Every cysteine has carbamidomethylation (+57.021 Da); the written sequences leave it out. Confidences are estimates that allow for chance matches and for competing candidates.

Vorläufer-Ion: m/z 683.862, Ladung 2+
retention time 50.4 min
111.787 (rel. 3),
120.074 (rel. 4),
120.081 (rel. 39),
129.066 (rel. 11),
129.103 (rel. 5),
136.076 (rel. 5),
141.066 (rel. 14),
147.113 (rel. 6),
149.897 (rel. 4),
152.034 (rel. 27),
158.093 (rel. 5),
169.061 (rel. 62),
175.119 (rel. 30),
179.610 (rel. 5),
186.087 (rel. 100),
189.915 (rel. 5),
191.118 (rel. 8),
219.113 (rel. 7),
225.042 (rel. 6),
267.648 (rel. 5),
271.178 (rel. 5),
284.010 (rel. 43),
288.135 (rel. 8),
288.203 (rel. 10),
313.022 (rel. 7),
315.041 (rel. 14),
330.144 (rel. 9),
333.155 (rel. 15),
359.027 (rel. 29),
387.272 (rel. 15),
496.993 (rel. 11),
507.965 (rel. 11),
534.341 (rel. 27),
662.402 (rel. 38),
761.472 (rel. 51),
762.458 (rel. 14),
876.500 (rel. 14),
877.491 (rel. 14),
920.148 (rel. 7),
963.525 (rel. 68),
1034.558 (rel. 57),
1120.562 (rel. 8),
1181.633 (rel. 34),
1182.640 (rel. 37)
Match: GQFASDVQFVLR, almost certain, 99%
PTMs: none; Elemental formula: C62H95N17O18; Backbone bonds with an ion: 10 of 11; Source protein: Ras association domain-containing protein 7 (RASSF7, Q02833); Position in protein: 74-85; Residues the ladder does not order: G1-Q2
Interpreted peaks: b2 at 186.087; y8 at 963.525; b2-NH3 at 169.061; y9 at 1034.558; y6 at 761.472; immonium F at 120.081; y5 at 662.402; y10 13C at 1182.640; y10 at 1181.633; y1 at 175.119; y4 at 534.341; b3 at 333.155; y3 at 387.272; y7 at 876.500; y2 at 288.203; int. FA-CO at 191.118; int. FA at 219.113; y2-NH3 at 271.178; a2 at 158.093

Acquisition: The sample originates from Homo sapiens. For these spectra the fragmentation method was HCD.